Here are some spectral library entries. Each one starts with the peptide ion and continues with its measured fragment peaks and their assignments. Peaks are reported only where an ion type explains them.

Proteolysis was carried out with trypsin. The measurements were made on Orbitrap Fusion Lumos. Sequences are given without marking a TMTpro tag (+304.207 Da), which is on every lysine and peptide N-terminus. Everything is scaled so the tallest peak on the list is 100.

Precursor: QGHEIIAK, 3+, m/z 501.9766
mz:110.071 ab:15 = H immonium
mz:305.215 ab:6 = tag ion
mz:314.180 ab:58 = b3^2
mz:378.701 ab:100 = b4^2
mz:433.273 ab:9 = b1
mz:435.244 ab:16 = b5^2
mz:451.320 ab:26 = y1
mz:490.294 ab:31 = b2
mz:522.357 ab:44 = y2
mz:599.357 ab:5 = a3
mz:627.354 ab:11 = b3
mz:635.442 ab:29 = y3
mz:748.525 ab:9 = y4
mz:756.396 ab:10 = b4
mz:869.479 ab:3 = b5
Confidence: high

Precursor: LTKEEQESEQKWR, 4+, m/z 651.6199
mz:175.119 ab:91 = y1
mz:305.214 ab:71 = tag ion
mz:361.198 ab:46 = y2
mz:390.302 ab:22 = a1
mz:418.299 ab:70 = b1
mz:452.771 ab:18 = y4-NH3^2
mz:461.282 ab:68 = y4^2
mz:476.328 ab:79 = b3^2
mz:540.849 ab:90 = b4^2
mz:569.320 ab:100 = y6^2
mz:605.368 ab:73 = b5^2
mz:669.400 ab:60 = b6^2
mz:697.869 ab:69 = y8^2
mz:729.393 ab:33 = y12^3
mz:733.923 ab:73 = b7^2
mz:748.424 ab:88 = b11^3
mz:762.388 ab:48 = y9^2
mz:777.436 ab:32 = b8^2
mz:905.995 ab:22 = b10^2
mz:921.557 ab:23 = y4
mz:1050.601 ab:20 = y5
mz:1394.739 ab:25 = y8
mz:1652.831 ab:31 = y10
Confidence: high